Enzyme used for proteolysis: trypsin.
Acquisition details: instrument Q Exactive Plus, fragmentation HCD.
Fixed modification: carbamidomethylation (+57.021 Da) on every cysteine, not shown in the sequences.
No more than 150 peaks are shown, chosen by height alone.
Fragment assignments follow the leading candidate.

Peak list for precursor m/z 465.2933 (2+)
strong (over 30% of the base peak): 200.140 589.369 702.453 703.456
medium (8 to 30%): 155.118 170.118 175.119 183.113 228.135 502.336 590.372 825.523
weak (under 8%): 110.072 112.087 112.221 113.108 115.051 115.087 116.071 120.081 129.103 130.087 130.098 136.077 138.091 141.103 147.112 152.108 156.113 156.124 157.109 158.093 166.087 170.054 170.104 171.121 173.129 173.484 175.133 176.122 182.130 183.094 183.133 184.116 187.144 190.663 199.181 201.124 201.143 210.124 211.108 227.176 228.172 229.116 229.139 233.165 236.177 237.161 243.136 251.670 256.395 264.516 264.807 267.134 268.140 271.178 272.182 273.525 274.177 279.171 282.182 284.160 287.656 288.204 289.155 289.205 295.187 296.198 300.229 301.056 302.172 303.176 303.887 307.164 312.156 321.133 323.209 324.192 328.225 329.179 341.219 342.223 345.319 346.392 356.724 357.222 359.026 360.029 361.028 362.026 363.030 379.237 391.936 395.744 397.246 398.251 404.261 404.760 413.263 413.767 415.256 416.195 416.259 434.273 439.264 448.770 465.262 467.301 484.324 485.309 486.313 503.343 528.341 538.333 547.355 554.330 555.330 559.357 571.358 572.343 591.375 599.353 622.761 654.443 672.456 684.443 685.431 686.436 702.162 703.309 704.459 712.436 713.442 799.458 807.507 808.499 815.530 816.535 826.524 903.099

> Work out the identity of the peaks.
[(702.453, "y5"), (200.140, "a2"), (589.369, "y4"), (703.456, "y5 M+1"), (183.113, "int(LS-H2O)"), (590.372, "y4 M+1"), (175.119, "y1"), (228.135, "b2"), (502.336, "y3"), (201.143, "a2 M+1"), (288.204, "y2"), (397.246, "int(LSK[+86.0368]-H2O)"), (302.172, "int(SK[+86.0368])"), (341.219, "b3"), (684.443, "y5-H2O"), (271.178, "y2-NH3"), (415.256, "int(LSK[+86.0368])"), (685.431, "y5-NH3"), (572.343, "y4-NH3"), (199.181, "int(LL-CO)"), (815.530, "y6"), (485.309, "y3-NH3"), (324.192, "b3-NH3"), (571.358, "y4-H2O"), (158.093, "y1-NH3"), (503.343, "y3 M+1"), (300.229, "int(K[+86.0368]L-CO)"), (323.209, "b3-H2O"), (816.535, "y6 M+1"), (184.116, "int(LS-H2O) M+1"), (528.341, "int(LLSK[+86.0368])"), (704.459, "y5 M+2"), (211.108, "b2-NH3"), (484.324, "y3-H2O"), (284.160, "int(SK[+86.0368]-H2O)"), (274.177, "int(SK[+86.0368]-CO)"), (342.223, "b3 M+1"), (416.259, "int(LSK[+86.0368]) M+1"), (229.139, "b2 M+1"), (176.122, "y1 M+1"), (328.225, "int(K[+86.0368]L)"), (112.087, "imm(R-NH3)"), (227.176, "int(LL)"), (591.375, "y4 M+2"), (289.205, "y2 M+1"), (201.124, "int(LS)"), (157.109, "y1-H2O"), (686.436, "y5-NH3 M+1"), (398.251, "int(LSK[+86.0368]-H2O) M+1"), (303.176, "int(SK[+86.0368]) M+1"), (173.129, "int(LS-CO)"), (272.182, "y2-NH3 M+1"), (210.124, "b2-H2O"), (295.187, "y4++"), (486.313, "y3-NH3 M+1")]

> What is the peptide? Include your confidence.
1. NLLSK[+86.0368]LR	0.90

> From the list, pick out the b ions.
b2 and b3.